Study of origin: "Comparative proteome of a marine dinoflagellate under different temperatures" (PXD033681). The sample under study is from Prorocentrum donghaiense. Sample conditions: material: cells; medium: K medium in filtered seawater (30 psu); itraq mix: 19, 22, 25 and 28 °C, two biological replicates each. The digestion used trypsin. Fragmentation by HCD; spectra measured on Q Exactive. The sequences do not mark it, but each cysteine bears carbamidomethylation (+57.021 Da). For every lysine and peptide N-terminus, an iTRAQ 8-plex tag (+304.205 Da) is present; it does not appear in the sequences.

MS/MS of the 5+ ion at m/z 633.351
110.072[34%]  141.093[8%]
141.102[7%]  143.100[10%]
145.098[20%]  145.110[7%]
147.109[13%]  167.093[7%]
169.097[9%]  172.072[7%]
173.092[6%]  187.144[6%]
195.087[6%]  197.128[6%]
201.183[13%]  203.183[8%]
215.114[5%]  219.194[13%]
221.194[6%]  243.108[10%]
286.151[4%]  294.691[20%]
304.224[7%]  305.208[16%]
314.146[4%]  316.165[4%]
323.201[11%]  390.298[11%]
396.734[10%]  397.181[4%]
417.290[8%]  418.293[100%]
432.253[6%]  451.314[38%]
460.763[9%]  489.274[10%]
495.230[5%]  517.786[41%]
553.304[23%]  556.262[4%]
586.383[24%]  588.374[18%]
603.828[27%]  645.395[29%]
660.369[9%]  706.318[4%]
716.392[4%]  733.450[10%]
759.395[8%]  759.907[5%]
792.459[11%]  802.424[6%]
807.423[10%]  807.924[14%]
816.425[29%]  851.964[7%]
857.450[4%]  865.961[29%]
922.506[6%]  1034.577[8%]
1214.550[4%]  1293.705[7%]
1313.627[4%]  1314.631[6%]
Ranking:
1) LPAFFENLGHSNVILTAGGGAFGHK, probability 0.99
Modified residues: only the fixed ones | Monoisotopic mass: 3161.7236 Da | Explained intensity: 77% | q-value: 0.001 | Residues the ladder does not order: P2-A3, F5-G9, H10-S11
Peak annotations: {"110.07": "immonium H", "141.10": "internal PA-CO", "145.10": "internal TA-CO", "167.09": "internal GH-CO", "169.10": "internal PA", "172.07": "internal GGG", "173.09": "internal TA", "195.09": "internal GH", "243.11": "internal AGGG", "294.69": "y2(2+)", "316.17": "internal PAF", "323.20": "y3(2+)", "390.30": "a1", "396.73": "y4(2+)", "418.29": "b1", "432.25": "y5(2+)", "451.31": "y1", "460.76": "y6(2+)", "489.27": "y7(2+)", "517.79": "y8(2+)", "553.30": "y9(2+)", "586.38": "b3", "588.37": "y2", "603.83": "y10(2+)", "645.40": "y3", "660.37": "y11(2+)", "706.32": "internal PAFFEN", "733.45": "b4", "759.40": "b11(2+)", "792.46": "y4", "807.42": "b12-H2O(2+)", "807.92": "b12-H2O(2+) iso1", "816.43": "b12(2+)", "857.45": "b13-NH3(2+)", "865.96": "b13(2+)", "922.51": "b14(2+)", "1293.71": "b9"}